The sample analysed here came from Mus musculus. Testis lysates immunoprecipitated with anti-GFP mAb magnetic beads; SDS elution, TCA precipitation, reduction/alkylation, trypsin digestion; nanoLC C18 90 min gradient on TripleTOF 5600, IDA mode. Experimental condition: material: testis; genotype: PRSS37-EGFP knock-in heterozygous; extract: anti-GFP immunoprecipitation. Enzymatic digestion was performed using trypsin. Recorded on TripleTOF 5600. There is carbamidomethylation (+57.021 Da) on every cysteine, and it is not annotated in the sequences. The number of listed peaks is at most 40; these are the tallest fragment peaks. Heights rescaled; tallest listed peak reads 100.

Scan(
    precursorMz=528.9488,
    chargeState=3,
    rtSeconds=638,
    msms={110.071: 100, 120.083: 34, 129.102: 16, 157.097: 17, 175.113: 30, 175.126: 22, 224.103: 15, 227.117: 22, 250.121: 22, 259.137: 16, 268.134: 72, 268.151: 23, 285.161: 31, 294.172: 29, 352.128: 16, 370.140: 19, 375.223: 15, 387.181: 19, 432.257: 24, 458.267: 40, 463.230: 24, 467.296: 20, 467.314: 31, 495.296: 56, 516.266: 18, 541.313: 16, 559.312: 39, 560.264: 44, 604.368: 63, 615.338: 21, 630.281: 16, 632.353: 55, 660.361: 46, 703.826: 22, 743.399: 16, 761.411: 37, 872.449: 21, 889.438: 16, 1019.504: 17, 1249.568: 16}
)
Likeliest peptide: QRPLHQTTTM(ox)VTR
Match confidence: 0.90
Elemental formula: C65H113N23O21S; Calculated mass: 1583.8202 Da; Cleavages seen: 3 of 12; Organism: Mus musculus; Observed mass: 1583.825 Da; Residues whose order the peaks leave open: Q1-R2, P3-L4, Q6-R13
Peak assignments: 110.07 (imm(H)), 259.14 (y2-NH3), 285.16 (b2), 495.30 (b4), 604.37 (a5), 615.34 (b5-NH3), 632.35 (b5), 743.40 (b6-NH3), 761.41 (y7-CH4SO)